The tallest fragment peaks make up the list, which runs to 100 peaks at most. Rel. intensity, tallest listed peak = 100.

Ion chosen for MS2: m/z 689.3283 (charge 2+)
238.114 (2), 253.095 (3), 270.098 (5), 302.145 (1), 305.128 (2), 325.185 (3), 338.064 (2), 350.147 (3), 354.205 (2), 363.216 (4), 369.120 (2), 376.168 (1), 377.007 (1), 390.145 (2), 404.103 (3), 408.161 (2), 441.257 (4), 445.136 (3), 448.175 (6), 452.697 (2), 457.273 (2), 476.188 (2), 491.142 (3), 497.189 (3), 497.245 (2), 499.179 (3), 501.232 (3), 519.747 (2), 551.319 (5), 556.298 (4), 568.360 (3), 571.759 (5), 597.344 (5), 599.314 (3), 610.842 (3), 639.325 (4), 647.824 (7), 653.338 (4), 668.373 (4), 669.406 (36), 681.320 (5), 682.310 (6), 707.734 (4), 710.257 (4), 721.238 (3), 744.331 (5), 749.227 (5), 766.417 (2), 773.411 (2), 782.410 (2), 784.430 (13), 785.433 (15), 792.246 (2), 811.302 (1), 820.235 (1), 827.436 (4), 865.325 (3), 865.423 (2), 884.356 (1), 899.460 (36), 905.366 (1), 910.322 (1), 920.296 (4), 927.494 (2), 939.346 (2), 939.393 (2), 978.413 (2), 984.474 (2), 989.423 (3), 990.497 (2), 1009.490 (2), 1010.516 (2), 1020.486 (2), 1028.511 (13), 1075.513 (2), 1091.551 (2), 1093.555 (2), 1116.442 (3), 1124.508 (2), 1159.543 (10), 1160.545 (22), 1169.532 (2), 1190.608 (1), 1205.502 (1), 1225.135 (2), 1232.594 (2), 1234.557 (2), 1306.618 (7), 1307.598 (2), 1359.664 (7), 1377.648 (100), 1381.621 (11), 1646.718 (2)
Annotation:
350.15: b3
408.16: FME internal
491.14: MEDN[Deamidated] internal
551.32: y5-NH3
568.36: y5
571.76: y10-NH3(2+)
669.41: y6
766.42: y7-H2O
784.43: y7
899.46: y8
1028.51: y9
1159.54: y10
1306.62: y11
1377.65: parent
Candidate peptides:
- AFMEDN[Deamidated]TKPAPR [very high, 99%]
Elemental formula: C59H92N16O20S | Calculated mass: 1376.6395 Da | Precursor mass error: +1.9 ppm | Backbone bonds with an ion: 7 of 11 | Observed mass: 1376.642 Da | Order not shown by the fragments: K8-R12

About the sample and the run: Origin (species): Homo sapiens. Protease for the digest: trypsin. These spectra were measured on timsTOF Pro. Fragment peaks have been charge-reduced to 1+ wherever their charge could be determined.